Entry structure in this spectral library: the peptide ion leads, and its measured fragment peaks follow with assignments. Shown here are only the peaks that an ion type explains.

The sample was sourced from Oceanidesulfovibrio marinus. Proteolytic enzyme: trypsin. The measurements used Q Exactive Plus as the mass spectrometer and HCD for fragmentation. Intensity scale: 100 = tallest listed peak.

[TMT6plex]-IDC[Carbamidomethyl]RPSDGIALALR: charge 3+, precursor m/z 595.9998
-----
112.087: 6 imm(R-NH3)
133.043: 3 imm(C(cam))
158.092: 7 y1-NH3
175.119: 51 y1
230.170: 17 intact tag
271.176: 7 y2-NH3
315.259: 3 a1
342.213: 7 y3-NH3
343.253: 7 b1
359.240: 4 y3
387.710: 19 b4(2+)
458.280: 88 b2
537.266: 35 b7(2+)
543.362: 11 y5
589.996: 9 precursor-H2O(3+)
618.311: 4 b3
622.317: 6 b9(2+)
655.853: 4 y12-H2O(2+)
656.346: 4 y12-NH3(2+)
657.837: 16 b10(2+)
664.858: 100 y12(2+)
713.465: 37 y7
714.380: 20 b11(2+)
722.376: 3 y13(2+)
749.899: 22 b12(2+)
757.386: 11 b4-NH3
806.432: 8 b13(2+)
828.493: 5 y8
915.522: 5 y9
1012.581: 20 y10
-----
Confidence: near certain

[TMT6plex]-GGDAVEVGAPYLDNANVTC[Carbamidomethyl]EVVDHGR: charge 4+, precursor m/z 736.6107
-----
102.055: 21 imm(E)
110.071: 4 imm(H)
136.076: 16 imm(Y)
157.097: 10 int. VG
175.119: 10 y1
183.113: 6 int. VT-H2O
201.123: 5 int. VT
211.108: 6 int. VE-H2O
229.118: 5 int. VE
230.170: 12 intact tag
232.140: 14 y2
233.128: 28 int. PY-CO
261.123: 26 int. PY
286.139: 7 int. DAV
369.199: 45 y3
374.207: 6 int. PYL
459.240: 12 b3
484.226: 16 y4
489.233: 15 int. PYLD
530.277: 36 b4
583.295: 14 y5
601.350: 5 a5
603.275: 4 int. PYLDN
629.345: 52 b5
653.638: 11 y17(3+)
674.314: 4 int. PYLDNA
682.363: 9 y6
730.396: 7 a6
758.388: 100 b6
793.353: 7 y14(2+)
811.404: 6 y7
849.896: 11 y15(2+)
857.456: 7 b7
914.477: 20 b8
931.430: 4 y16(2+)
957.521: 4 a9
971.438: 19 y8
979.954: 29 y17(2+)
985.515: 21 b9
1072.483: 23 y9
1171.550: 6 y10
1285.594: 10 y11
1470.673: 4 y13
-----
Confidence: near certain

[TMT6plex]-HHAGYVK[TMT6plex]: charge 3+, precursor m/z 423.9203
-----
110.072: 100 imm(H)
136.076: 30 imm(Y)
209.103: 6 int. HA
230.170: 30 intact tag
252.647: 91 b2(2+)
288.166: 32 b3(2+)
292.129: 5 int. AGY
307.673: 3 b4-H2O(2+)
316.677: 49 b4(2+)
339.234: 9 a1
367.229: 82 b1
376.275: 67 y1
398.208: 8 b5(2+)
417.916: 3 precursor-H2O(3+)
452.266: 4 y6(2+)
475.344: 44 y2
476.294: 6 a2
504.288: 24 b2
632.346: 4 b4
638.406: 14 y3
695.429: 45 y4
766.466: 14 y5
-----
Confidence: near certain

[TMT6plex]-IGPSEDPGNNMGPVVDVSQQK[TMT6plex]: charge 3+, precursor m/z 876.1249
-----
104.053: 5 imm(M)
155.081: 15 int. GP
169.133: 41 int. PV-CO
197.128: 22 int. PV
230.170: 14 intact tag
246.090: 4 int. NM
254.150: 14 int. GPV
269.124: 10 int. PGN
296.196: 8 int. PVV
343.253: 15 b1
353.217: 4 int. GPVV
376.275: 48 y1
383.167: 16 int. PGNN
400.275: 6 b2
411.223: 20 int. PVVD
487.306: 5 y2-NH3
504.334: 41 y2
510.291: 4 int. PVVDV
514.208: 7 int. PGNNM
584.360: 6 b4
614.859: 15 y9(2+)
632.392: 24 y3
643.369: 8 y10(2+)
702.399: 6 y4-NH3
713.403: 14 b5
719.425: 73 y4
810.420: 4 b6-H2O
818.493: 26 y5
828.430: 100 b6
916.491: 5 y6-NH3
933.520: 58 y6
982.507: 5 b8
1032.588: 30 y7
1096.547: 12 b9
1131.655: 4 y8
1210.587: 15 b10
1228.710: 23 y9
1285.732: 26 y10
1341.632: 21 b11
1381.626: 8 b12-NH3
1398.651: 26 b12
-----
Confidence: near certain